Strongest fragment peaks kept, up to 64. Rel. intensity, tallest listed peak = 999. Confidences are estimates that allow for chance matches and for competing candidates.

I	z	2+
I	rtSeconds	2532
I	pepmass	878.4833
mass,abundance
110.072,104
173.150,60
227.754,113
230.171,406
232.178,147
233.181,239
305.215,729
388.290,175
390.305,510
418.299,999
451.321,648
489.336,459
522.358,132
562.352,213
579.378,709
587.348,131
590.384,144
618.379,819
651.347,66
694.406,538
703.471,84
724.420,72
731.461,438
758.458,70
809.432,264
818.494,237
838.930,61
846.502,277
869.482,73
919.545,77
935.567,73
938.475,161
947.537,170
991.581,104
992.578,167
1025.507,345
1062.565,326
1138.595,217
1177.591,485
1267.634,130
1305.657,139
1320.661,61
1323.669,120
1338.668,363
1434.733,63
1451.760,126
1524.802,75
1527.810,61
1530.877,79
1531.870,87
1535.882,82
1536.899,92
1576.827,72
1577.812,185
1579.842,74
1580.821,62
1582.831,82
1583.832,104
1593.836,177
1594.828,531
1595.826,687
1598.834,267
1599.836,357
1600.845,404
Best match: (tmtpro)-IAELSEDDQK(tmtpro)
Confidence: confident
Mods: a TMTpro tag on the N-terminus and a TMTpro tag on K10; Formula: C63[13C]14H128N14[15N]4O27; Share of listed intensity explained: 60%; Bond coverage: 9 of 9; Protein: GTP-binding protein 4 (GTPBP4, Q9BZE4); Location: 296-305; Taxon: Homo sapiens; Order taken from the database: none
Assigned peaks:
b1	418.30
b3	618.38
intact tag	305.22
y2	579.38
y1	451.32
y3	694.41
a1	390.31
b8	1177.59
b2	489.34
b4	731.46
y9	1338.67
y6	1025.51
b7	1062.57
y4	809.43
b5	818.49
y7	1138.60
y2-NH3	562.35
b6	947.54
y5	938.48
a3	590.38
b9	1305.66
y8	1267.63
a4	703.47
a6	919.55
p-H2O^2	869.48
y9-H2O	1320.66

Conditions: The biological material was derived from Homo sapiens. Recorded for this sample: material: cells. Proteins were proteolysed with trypsin. Acquired with HCD fragmentation.